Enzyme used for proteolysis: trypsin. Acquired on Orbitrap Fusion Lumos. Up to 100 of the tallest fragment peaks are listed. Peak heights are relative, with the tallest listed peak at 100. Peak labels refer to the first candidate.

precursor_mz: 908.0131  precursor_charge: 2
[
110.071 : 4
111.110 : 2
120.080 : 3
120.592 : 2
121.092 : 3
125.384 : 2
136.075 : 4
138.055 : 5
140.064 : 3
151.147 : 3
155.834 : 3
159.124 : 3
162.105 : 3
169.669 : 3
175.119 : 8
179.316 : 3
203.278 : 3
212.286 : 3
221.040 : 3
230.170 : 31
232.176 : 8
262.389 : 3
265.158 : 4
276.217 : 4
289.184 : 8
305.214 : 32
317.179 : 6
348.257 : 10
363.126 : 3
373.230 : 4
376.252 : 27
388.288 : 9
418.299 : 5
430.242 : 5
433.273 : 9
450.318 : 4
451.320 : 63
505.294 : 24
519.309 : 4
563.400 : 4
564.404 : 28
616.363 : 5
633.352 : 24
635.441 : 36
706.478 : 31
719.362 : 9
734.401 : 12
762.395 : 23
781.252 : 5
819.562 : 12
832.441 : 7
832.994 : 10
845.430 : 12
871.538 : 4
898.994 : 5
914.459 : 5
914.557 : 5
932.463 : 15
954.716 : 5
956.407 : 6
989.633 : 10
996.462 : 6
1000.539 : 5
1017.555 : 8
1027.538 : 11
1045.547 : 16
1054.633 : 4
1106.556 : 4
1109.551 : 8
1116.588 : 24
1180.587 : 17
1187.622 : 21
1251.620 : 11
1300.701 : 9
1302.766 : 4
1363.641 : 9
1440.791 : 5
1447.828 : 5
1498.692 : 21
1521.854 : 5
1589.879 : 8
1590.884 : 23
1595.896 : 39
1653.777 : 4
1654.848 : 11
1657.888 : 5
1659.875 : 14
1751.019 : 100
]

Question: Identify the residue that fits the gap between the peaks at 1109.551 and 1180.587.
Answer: The distance between the peaks is 71.036, which fits the residue mass of alanine (A), 71.037.

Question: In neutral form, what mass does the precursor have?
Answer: Neutral mass: 1814.012 Da; formula: (m/z − 1.00728) × 2.

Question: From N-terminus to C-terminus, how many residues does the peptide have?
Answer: 11 residues in total.

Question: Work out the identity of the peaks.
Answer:
mz,ion
451.320,y1
635.441,y3
305.214,whole tag
706.478,y4
564.404,y2
376.252,b1
505.294,b2
1116.588,b8-CH4SO
633.352,b3
762.395,b4
1187.622,b9-CH4SO
1180.587,b8
1045.547,b7-CH4SO
932.463,b6-CH4SO
819.562,y5
734.401,a4
845.430,b5-CH4SO
1251.620,b9
989.633,y7-CH4SO
348.257,a1
1300.701,b10-CH4SO
1109.551,b7
996.462,b6

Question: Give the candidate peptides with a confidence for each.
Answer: (+304.21)-AEQEM(+15.99)SLAALK(+304.21)
Match confidence: firm
Competing matches: none

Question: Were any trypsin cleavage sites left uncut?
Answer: Missed cleavages: none.